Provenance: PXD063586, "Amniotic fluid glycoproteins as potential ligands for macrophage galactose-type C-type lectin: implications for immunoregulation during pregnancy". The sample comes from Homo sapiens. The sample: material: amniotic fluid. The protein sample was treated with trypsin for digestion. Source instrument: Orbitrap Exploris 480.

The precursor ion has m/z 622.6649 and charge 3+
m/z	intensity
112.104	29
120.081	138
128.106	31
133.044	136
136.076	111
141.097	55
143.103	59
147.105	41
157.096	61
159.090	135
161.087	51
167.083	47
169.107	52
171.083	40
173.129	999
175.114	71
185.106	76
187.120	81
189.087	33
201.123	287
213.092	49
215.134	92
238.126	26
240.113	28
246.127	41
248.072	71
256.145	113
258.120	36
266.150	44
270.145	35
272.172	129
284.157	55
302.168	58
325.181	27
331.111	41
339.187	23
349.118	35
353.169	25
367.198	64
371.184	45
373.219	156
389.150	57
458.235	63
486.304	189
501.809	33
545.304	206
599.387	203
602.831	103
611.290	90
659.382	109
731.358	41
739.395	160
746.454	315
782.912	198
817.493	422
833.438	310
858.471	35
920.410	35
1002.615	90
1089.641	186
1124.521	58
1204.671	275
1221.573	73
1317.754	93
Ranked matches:
1. SLTSC(+57.02)LDSK(+57.02)AFLLTPR (very likely)
Modified residues: carbamidomethylation on C5 and carbamidomethylation on K9 | Elemental formula: C81H136N22O26S | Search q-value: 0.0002 | Species: Homo sapiens | Observed mass: 1864.973 Da
Matched peaks: imm F = 120.081, imm C(cam) = 133.044, a2 = 173.129, int. TS = 189.087, b2 = 201.123, int. SC(+57.02) = 248.072, y2 = 272.172, b3-H2O = 284.157, b3 = 302.168, int. TSC(+57.02) = 349.118, y3 = 373.219, int. C(+57.02)LD = 389.150, y4 = 486.304, y8++ = 501.809, y5 = 599.387, y11++ = 659.382, y12++ = 739.395, y6 = 746.454, y13++ = 782.912, y7 = 817.493, y14++ = 833.438, y8 = 1002.615, y9 = 1089.641, y10 = 1204.671, y11 = 1317.754